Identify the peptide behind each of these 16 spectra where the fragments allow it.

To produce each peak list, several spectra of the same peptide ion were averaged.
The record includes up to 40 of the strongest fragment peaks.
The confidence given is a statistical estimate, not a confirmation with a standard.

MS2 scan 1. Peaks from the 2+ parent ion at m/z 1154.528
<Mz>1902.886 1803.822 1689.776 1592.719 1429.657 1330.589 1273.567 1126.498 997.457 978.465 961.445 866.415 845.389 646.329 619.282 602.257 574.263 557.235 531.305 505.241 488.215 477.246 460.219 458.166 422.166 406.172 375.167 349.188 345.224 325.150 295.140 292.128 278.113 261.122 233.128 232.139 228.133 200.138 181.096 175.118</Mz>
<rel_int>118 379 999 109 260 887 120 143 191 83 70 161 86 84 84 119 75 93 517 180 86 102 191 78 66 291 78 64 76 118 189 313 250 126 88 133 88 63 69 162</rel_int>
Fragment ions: 175.118 y1 | 232.139 y2 | 345.224 y3 | 531.305 y4 | 646.329 y5 | 866.415 y7 | 997.457 y8 | 1126.498 y9 | 1273.567 y10 | 1330.589 y11 | 1429.657 y12 | 1592.719 y13 | 1689.776 y14 | 845.389 y14(2+) | 1803.822 y15 | 1902.886 y16 | 278.113 b3 | 406.172 b4 | 505.241 b5 | 619.282 b6 | 978.465 b9 | 488.215 b5-NH3 | 602.257 b6-NH3 | 961.445 b9-NH3 | 477.246 a5 | 200.138 QV-CO internal | 228.133 QV internal | 233.128 PY-CO internal | 261.122 PY internal | 292.128 YQ internal | 375.167 NPY internal
Peptide: GGYQVNPYVGFEMGYDWLGR [99%]
Formula: C107H146N26O30S
Bonds covered: 16 of 19

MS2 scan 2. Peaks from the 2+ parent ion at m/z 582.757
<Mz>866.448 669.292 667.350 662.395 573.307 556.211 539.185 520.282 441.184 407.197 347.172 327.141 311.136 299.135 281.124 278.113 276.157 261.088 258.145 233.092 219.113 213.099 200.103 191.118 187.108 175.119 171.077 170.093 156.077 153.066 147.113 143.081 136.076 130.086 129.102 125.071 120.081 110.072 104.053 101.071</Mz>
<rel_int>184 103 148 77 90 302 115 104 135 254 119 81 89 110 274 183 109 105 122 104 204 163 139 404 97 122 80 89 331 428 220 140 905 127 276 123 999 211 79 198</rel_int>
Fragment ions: 156.077 y1 | 213.099 y2 | 327.141 y3 | 441.184 y4 | 556.211 y5 | 669.292 y6 | 219.113 b2 | 539.185 y5-NH3 | 191.118 a2 | 278.113 YN internal | 110.072 imm(H) | 120.081 imm(F) | 136.076 imm(Y)
Peptide: FAYNIN[+0.9840]NNGH [85%]; alternatively FAYNINN[+0.9840]NGH [10%]; alternatively FAYNINNN[+0.9840]GH [5%]
The site of the modification is ambiguous.
Formula: C51H69N15O17
Bonds covered: 7 of 9

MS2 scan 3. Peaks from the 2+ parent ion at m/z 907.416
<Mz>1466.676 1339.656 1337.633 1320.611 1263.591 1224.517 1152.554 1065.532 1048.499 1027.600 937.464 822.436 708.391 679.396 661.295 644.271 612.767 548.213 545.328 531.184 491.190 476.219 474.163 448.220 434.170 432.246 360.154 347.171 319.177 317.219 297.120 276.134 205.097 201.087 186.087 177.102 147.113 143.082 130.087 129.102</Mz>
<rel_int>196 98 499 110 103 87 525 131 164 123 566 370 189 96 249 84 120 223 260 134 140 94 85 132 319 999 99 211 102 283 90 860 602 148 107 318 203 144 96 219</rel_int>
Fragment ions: 147.113 y1 | 317.219 y3 | 432.246 y4 | 545.328 y5 | 708.391 y6 | 822.436 y7 | 937.464 y8 | 1152.554 y10 | 205.097 b2 | 276.134 b3 | 347.171 b4 | 476.219 b5 | 129.102 y1-H2O | 130.087 y1-NH3 | 1048.499 y9-NH3 | 1263.591 y11-H2O | 1320.611 y12-H2O | 661.295 y12-NH3(2+) | 644.271 b7-H2O | 177.102 a2 | 319.177 a4 | 448.220 a5 | 143.082 AA internal | 201.087 AE internal
Peptide: GFAAEGQ[+0.9840]SQN[+0.9840]NYLN[+0.9840]GLK [85%]; alternatively GFAAEGQ[+0.9840]SQNN[+0.9840]YLN[+0.9840]GLK [10%]
The site of the modification is ambiguous.
Formula: C78H116N20O30
Bonds covered: 12 of 16

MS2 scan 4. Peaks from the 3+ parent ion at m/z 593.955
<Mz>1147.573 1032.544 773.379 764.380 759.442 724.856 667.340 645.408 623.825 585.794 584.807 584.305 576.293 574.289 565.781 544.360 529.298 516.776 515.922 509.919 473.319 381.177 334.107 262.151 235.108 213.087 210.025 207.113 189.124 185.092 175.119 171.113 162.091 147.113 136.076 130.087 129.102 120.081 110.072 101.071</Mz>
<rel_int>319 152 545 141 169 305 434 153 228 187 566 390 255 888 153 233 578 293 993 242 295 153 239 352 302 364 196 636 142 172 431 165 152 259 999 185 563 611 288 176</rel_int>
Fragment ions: 175.119 y1 | 473.319 y4 | 544.360 y5 | 645.408 y6 | 759.442 y7 | 1032.544 y10 | 516.776 y10(2+) | 1147.573 y11 | 574.289 y11(2+) | 623.825 y12(2+) | 667.340 y13(2+) | 724.856 y14(2+) | 773.379 y15(2+) | 515.922 y15(3+) | 235.108 b2 | 565.781 y11-NH3(2+) | 764.380 y15-H2O(2+) | 207.113 a2 | 171.113 GL internal | 185.092 SP internal | 213.087 PD internal | 120.081 imm(F)
Peptide: FSPDSVN[+0.9840]GSENTAGLKR [99%]
Formula: C74H118N22O29
Bonds covered: 11 of 16

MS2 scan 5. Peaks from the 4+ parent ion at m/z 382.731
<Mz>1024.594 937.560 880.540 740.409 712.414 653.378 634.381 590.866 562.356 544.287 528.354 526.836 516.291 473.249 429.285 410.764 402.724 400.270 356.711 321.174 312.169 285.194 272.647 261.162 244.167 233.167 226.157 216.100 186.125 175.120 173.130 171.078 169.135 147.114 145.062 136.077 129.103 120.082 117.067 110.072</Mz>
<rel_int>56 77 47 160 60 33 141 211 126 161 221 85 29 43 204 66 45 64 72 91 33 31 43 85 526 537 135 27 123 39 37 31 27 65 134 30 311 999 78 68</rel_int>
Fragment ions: 147.114 y1 | 244.167 y2 | 429.285 y4 | 528.354 y5 | 526.836 y10(2+) | 562.356 y11(2+) | 590.866 y12(2+) | 634.381 y13(2+) | 261.162 b2 | 402.724 b8(2+) | 129.103 y1-H2O | 226.157 y2-H2O | 233.167 a2 | 117.067 SG-CO internal | 145.062 SG internal | 186.125 GK internal | 216.100 SGA internal | 285.194 VGK internal | 120.082 imm(F)
Peptide: FISGATRAPVVGKPK [99%]
Formula: C70H118N20O18
Bonds covered: 9 of 14

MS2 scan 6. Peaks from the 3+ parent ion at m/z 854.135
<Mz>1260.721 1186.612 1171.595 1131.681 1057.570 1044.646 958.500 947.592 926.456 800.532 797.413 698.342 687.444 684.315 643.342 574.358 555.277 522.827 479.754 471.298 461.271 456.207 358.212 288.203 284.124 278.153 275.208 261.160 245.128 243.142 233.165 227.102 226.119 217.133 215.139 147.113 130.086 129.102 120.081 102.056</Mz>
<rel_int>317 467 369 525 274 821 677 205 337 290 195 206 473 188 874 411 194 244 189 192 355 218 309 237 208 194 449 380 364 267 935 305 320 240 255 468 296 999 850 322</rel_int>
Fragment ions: 147.113 y1 | 275.208 y2 | 461.271 y4 | 574.358 y5 | 687.444 y6 | 800.532 y7 | 947.592 y8 | 1044.646 y9 | 522.827 y9(2+) | 1131.681 y10 | 1260.721 y11 | 261.160 b2 | 129.102 y1-H2O | 130.086 y1-NH3 | 233.165 a2 | 217.133 PF-CO internal | 227.102 PE internal | 245.128 PF internal | 358.212 PFI internal | 456.207 PETGA internal | 471.298 PFIL internal | 555.277 PETGAV internal | 102.056 imm(E) | 120.081 imm(F)
Peptide: FIN[+0.9840]KPETGAVELESPFILLADKK [99%]
Formula: C119H190N26O36
Bonds covered: 11 of 22

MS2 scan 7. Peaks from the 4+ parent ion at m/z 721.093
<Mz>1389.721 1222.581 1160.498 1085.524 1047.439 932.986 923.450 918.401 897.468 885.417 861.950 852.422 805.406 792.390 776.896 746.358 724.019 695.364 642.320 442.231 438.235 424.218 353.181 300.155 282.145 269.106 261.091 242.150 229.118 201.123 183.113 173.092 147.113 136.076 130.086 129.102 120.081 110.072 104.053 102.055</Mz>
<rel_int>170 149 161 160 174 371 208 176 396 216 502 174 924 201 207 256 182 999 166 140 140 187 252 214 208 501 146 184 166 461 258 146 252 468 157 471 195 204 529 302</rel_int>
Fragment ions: 147.113 y1 | 438.235 y3 | 852.422 y7 | 923.450 y8 | 746.358 y12(2+) | 229.118 b2 | 1222.581 b20(2+) | 129.102 y1-H2O | 130.086 y1-NH3 | 353.181 y6-H2O(2+) | 1160.498 b9-H2O | 102.055 a1 | 201.123 a2 | 282.145 EAV-H2O internal | 300.155 EAV internal | 104.053 imm(M) | 110.072 imm(H) | 120.081 imm(F) | 136.076 imm(Y)
Peptide: EVMEYHNFQLVNYYKAEAVDYQK [90%]
Formula: C132H189N31O40S
Bonds covered: 6 of 22

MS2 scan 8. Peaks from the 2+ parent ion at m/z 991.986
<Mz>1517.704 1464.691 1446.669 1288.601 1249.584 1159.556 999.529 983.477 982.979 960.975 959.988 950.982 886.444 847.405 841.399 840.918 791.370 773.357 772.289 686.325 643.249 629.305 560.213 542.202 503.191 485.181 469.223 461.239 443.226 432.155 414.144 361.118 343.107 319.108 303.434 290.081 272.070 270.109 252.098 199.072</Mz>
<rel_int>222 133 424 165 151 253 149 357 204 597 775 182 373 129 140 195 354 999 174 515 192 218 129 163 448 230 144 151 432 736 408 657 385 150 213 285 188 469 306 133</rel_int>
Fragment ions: 469.223 y3 | 841.399 y7 | 1288.601 y11-NH3 | 959.988 precursor-CH4SO(2+) | 982.979 precursor-H2O(2+) | 983.477 precursor-NH3(2+)
Peptide: FATGSVDHTLLTGVDFM[+15.9949]R [60%]

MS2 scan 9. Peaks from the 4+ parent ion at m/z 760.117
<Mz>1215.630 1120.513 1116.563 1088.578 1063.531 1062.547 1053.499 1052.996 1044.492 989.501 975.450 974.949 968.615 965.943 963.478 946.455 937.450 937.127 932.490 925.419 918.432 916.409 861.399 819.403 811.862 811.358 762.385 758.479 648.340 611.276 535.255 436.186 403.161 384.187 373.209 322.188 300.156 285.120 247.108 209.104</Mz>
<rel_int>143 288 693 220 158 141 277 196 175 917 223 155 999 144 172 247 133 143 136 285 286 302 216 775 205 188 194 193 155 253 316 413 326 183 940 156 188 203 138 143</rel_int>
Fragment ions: 436.186 y3 | 535.255 y4 | 648.340 y5 | 762.385 y6 | 819.403 y7 | 932.490 y8 | 989.501 y9 | 1088.578 y10 | 937.127 y25(3+) | 861.399 b15(2+) | 975.450 b17(2+) | 1053.499 b19(2+) | 1044.492 b19-H2O(2+) | 937.450 y25(3+) iso1
Peptide: EVFQDLN[+0.9840]HHGVYHSGEVVGLGNLVC[+57.0215]EK [90%]
Formula: C133H201N37O43S
Bonds covered: 10 of 26

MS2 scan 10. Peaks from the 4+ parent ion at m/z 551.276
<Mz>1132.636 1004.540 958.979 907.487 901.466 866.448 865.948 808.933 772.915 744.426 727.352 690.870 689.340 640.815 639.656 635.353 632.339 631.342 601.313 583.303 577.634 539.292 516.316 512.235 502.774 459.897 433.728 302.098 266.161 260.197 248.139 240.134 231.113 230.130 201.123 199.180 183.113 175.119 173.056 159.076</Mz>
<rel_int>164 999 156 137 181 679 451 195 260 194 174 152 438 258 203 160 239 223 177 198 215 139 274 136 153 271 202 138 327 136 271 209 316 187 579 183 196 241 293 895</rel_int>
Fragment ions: 260.197 y2 | 516.316 y4 | 631.342 y5 | 744.426 y6 | 907.487 y7 | 1004.540 y8 | 502.774 y8(2+) | 1132.636 y9 | 635.353 y10(2+) | 772.915 y12(2+) | 539.292 y13(3+) | 865.948 y14(2+) | 577.634 y14(3+) | 901.466 y15(2+) | 601.313 y15(3+) | 958.979 y16(2+) | 639.656 y16(3+) | 173.056 b2 | 690.870 y11-NH3(2+) | 266.161 HK internal | 302.098 DAN[+0.9840] internal | 866.448 y14(2+) iso1
Peptide: GDIDAN[+0.9840]AFQHKPYLDQQLK [99%]
Formula: C98H148N26O32
Bonds covered: 14 of 18

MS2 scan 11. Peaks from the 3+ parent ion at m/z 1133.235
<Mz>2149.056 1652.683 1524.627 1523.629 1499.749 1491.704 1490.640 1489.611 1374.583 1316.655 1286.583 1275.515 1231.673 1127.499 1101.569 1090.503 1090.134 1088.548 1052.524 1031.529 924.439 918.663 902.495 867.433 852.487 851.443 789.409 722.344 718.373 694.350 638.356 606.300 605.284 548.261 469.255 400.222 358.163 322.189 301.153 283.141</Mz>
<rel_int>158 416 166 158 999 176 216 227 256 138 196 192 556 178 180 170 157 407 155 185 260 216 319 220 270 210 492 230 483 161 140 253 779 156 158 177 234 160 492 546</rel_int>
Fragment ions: 1231.673 y11 | 1499.749 y27(2+) | 301.153 b4 | 400.222 b5 | 694.350 b14(2+) | 283.141 b4-H2O | 2149.056 b21-H2O | 322.189 AHL internal
Peptide: GATAVPGFIDAHLHIESSMMTPVTFETATLPR [60%]

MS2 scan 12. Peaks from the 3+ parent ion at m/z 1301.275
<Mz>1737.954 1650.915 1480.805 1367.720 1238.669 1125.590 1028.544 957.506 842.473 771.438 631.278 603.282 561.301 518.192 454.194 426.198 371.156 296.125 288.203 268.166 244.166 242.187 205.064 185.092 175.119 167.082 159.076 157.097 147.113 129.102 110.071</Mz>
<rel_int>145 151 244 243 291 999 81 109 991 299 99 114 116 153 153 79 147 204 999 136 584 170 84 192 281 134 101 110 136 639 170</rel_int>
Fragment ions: 175.119 y1 | 288.203 y2 | 561.301 y5 | 771.438 y7 | 842.473 y8 | 957.506 y9 | 1028.544 y10 | 1125.590 y11 | 1238.669 y12 | 1367.720 y13 | 1480.805 y14 | 1650.915 y16 | 1737.954 y17 | 371.156 b4 | 159.076 a2 | 157.097 PS-CO internal | 167.082 PS-H2O internal | 185.092 PS internal | 205.064 GM[+15.9949] internal | 268.166 PIG internal | 518.192 PSEGM[+15.9949] internal | 631.278 PSEGM[+15.9949]L internal | 110.071 imm(H)
Peptide: GEPSEGM[+15.9949]LC[+57.0215]SFSELGISDDHSGIIELPADAPIGTDIR [90%]
Formula: C165H261N43O62S2
Bonds covered: 14 of 36

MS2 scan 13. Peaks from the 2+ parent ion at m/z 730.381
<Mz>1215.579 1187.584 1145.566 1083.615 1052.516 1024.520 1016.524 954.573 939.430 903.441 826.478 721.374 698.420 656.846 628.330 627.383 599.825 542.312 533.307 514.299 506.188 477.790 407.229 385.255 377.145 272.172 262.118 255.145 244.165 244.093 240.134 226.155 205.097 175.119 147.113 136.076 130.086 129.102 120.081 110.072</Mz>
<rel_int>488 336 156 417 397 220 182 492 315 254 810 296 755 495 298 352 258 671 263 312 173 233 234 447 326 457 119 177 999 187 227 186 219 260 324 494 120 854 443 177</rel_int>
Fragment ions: 175.119 y1 | 272.172 y2 | 385.255 y3 | 514.299 y4 | 627.383 y5 | 698.420 y6 | 826.478 y7 | 954.573 y8 | 477.790 y8(2+) | 1083.615 y9 | 542.312 y9(2+) | 599.825 y10(2+) | 628.330 y11(2+) | 656.846 y12(2+) | 205.097 b2 | 262.118 b3 | 377.145 b4 | 506.188 b5 | 255.145 y2-NH3 | 533.307 y9-H2O(2+) | 721.374 precursor-H2O(2+) | 120.081 imm(F)
Peptide: FGGN[+0.9840]EKQALELPR [99%]
Formula: C64H102N18O21
Bonds covered: 12 of 12

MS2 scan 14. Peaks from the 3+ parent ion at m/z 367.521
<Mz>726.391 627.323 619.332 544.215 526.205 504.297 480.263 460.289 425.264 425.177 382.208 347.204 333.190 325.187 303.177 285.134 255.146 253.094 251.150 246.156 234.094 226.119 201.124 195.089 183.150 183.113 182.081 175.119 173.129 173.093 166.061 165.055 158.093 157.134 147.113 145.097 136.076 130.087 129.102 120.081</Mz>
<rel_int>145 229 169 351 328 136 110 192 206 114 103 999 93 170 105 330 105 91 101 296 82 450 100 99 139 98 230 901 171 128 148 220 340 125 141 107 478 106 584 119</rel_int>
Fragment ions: 175.119 y1 | 246.156 y2 | 347.204 y3 | 460.289 y4 | 285.134 b2 | 544.215 b5 | 158.093 y1-NH3 | 526.205 b5-H2O | 145.097 TA-CO internal | 173.093 TA internal | 253.094 HD internal | 120.081 imm(F)
Peptide: FHDGSPITAR [99%]
Formula: C48H73N15O15
Bonds covered: 6 of 9

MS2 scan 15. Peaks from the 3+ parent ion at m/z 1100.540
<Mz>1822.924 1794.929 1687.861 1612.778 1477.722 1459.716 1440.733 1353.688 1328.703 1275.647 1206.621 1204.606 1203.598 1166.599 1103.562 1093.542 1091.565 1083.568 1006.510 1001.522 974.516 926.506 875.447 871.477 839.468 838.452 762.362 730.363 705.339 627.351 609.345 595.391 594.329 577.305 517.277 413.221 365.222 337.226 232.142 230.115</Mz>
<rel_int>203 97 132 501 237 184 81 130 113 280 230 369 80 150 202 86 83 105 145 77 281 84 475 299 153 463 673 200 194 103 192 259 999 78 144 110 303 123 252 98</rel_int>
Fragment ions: 232.142 y2 | 517.277 y5 | 705.339 y7 | 762.362 y8 | 875.447 y9 | 974.516 y10 | 1103.562 y11 | 1204.606 y12 | 1275.647 y13 | 1477.722 y14 | 1687.861 y16 | 1006.510 b8 | 1093.542 b9 | 1206.621 b10 | 1353.688 b11 | 1440.733 b12 | 1612.778 b14 | 1822.924 b16 | 1459.716 y14-H2O | 730.363 y14-H2O(2+) | 1794.929 a16 | 413.221 PIW[+15.9949] internal
Peptide: FLRTPEFDSLFSGDPIW[+15.9949]ATEVIGGMGLDGR [99%]
Formula: C149H223N37O46S
Bonds covered: 16 of 29

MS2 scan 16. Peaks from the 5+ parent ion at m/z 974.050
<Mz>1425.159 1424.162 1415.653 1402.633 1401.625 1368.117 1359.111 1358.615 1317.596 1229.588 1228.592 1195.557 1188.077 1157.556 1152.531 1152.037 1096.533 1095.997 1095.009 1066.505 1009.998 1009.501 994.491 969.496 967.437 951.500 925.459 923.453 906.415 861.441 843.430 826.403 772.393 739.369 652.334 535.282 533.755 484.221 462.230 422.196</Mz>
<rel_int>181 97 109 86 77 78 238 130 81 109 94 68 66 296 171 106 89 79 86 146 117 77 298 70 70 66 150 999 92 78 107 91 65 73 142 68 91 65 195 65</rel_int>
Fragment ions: 652.334 y6 | 739.369 y7 | 826.403 y8 | 923.453 y9 | 462.230 y9(2+) | 994.491 y10 | 1157.556 y11 | 1228.592 y12 | 1009.501 y19(2+) | 1415.653 y39(3+) | 422.196 b3 | 535.282 b4 | 967.437 b8 | 484.221 b8(2+) | 1066.505 b9 | 533.755 b9(2+) | 1401.625 b12 | 1095.009 b19(2+) | 1152.531 b20(2+) | 1009.998 y19(2+) iso1 | 1229.588 y12 iso1 | 1402.633 b12 iso1
Peptide: FHHISTDEVYGDLPHPDEVN[+0.9840]SN[+0.9840]ETLPLFTETTAYAPSSPYSASK [90%]
Formula: C217H313N51O77
Bonds covered: 16 of 43

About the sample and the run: Biological source: Escherichia coli. Acquired with HCD fragmentation.